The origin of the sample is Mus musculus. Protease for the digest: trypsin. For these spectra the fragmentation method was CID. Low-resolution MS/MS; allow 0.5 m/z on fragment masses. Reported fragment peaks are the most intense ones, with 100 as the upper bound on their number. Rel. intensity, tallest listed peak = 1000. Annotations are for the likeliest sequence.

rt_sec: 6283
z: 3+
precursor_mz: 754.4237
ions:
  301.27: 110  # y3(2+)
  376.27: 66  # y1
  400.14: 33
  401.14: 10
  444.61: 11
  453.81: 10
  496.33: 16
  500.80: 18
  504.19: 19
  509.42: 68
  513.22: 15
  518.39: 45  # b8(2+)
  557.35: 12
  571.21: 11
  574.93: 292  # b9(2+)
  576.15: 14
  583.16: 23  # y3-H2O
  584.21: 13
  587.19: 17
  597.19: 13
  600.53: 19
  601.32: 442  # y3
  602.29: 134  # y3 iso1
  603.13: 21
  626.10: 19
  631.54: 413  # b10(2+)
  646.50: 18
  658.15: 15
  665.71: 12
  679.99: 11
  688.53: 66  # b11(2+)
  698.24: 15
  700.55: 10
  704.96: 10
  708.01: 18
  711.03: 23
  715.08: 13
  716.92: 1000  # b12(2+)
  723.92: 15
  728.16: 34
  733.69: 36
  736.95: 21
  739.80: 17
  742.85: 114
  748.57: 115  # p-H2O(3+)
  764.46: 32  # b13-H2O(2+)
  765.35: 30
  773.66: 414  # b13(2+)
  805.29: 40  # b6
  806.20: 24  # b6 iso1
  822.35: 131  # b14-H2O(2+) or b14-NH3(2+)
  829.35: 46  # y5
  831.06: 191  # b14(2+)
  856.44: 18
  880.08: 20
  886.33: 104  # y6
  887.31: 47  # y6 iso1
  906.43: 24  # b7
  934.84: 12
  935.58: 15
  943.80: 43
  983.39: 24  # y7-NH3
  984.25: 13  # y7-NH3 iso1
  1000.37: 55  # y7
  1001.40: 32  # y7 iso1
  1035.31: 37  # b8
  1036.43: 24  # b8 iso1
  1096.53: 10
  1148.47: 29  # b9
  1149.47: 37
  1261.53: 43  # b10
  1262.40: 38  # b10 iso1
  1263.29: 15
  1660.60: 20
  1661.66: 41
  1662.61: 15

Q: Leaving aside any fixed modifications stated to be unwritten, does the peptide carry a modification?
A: Yes. Reportable: a TMT 6/10/11-plex tag on the N-terminus and a TMT 6/10/11-plex tag on K17.

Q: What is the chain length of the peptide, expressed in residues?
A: A total of 17 residues.

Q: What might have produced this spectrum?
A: (+229.16)-SAAQAFTELLNGLDPQK(+229.16)
Conf.: confident, 99%
Not ruled out: nothing close